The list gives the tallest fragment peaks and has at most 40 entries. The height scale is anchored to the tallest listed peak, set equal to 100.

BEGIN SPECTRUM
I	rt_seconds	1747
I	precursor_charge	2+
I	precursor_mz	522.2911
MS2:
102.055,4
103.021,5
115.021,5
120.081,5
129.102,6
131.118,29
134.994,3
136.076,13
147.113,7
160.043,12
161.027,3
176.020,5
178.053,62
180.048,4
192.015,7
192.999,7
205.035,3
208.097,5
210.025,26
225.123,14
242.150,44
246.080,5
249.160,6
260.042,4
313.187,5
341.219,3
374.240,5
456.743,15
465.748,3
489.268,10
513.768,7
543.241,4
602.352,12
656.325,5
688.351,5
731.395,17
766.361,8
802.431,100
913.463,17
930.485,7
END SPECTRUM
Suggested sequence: LQAEIDNIK (99%)
Modified residues: none
Monoisotopic mass: 1042.5659 Da
Mass error: +1.7 ppm
Bonds covered: 7 of 8
Residues the ladder does not order: N7-I8
Labelled peaks: 102.055 [imm(E)] | 129.102 [y1-H2O] | 147.113 [y1] | 225.123 [b2-NH3] | 242.150 [b2] | 313.187 [b3] | 374.240 [y3] | 456.743 [y8-H2O++] | 465.748 [y8++] | 489.268 [y4] | 602.352 [y5] | 731.395 [y6] | 802.431 [y7] | 913.463 [y8-NH3] | 930.485 [y8]

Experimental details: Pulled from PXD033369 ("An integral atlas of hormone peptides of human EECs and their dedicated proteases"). The sample under study is from Homo sapiens. Human ileum-derived organoids with doxycycline-inducible NEUROG3 were differentiated into enteroendocrine cells to study prohormone processing. CRISPR-Cas9 knockouts of hormone-processing proteases (PCSK1, PCSK2, PCSK1/PCSK2, CPE, CPB1 and others) were compared with parental and wild-type sibling clones by peptidomics of intracellular lysates and stimulated secretomes, in technical triplicates. Lysates: urea lysis, methanol/chloroform peptide extraction; supernatants acidified. Reduction/alkylation, Oasis HLB SPE. Nano-LC C18 (Poroshell 50 cm), 95 min gradient, Orbitrap Exploris 480 DDA, stepped HCD. Experimental condition: genotype: CPE knockout. Protease: trypsin. The spectra were recorded on Orbitrap Exploris 480.